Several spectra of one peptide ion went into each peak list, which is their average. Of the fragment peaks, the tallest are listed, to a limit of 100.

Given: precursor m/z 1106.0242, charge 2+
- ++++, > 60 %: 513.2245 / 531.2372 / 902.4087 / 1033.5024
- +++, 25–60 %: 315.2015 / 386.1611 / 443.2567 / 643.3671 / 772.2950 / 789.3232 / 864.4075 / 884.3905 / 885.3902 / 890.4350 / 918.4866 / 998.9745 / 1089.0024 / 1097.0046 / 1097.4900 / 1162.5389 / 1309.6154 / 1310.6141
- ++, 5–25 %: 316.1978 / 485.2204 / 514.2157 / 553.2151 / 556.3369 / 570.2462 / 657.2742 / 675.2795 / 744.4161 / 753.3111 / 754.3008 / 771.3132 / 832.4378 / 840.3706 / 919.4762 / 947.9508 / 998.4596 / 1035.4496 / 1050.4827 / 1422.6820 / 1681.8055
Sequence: ESTNVGSNLFEDSSTSIQAPK (prob. 0.99)
Modified residues: none; Chemical formula: C92H147N25O38; Cleavages seen: 13 of 20; Order taken from the database: E1-N4, G6-S7, A19-K21
Fragment assignments: 531.24 = b5, 902.41 = b9, 1033.50 = y10, 513.22 = b5-H2O, 443.26 = y4, 643.37 = y6, 1162.54 = y11, 1097.49 = precursor-NH3²⁺, 918.49 = y9, 885.39 = b9-NH3, 890.44 = y17²⁺, 1310.61 = y12 iso1, 315.20 = y3, 1097.00 = precursor-H2O²⁺, 884.39 = b9-H2O, 789.32 = b8, 1309.62 = y12, 772.30 = b8-NH3, 556.34 = y5, 514.22 = b5-NH3, 675.28 = b7, 570.25 = b6-H2O, 744.42 = y7, 919.48 = y9 iso1, 771.31 = b8-H2O, 1422.68 = y13, 657.27 = b7-H2O

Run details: The sample is from Zea mays. Fragmentation | CID.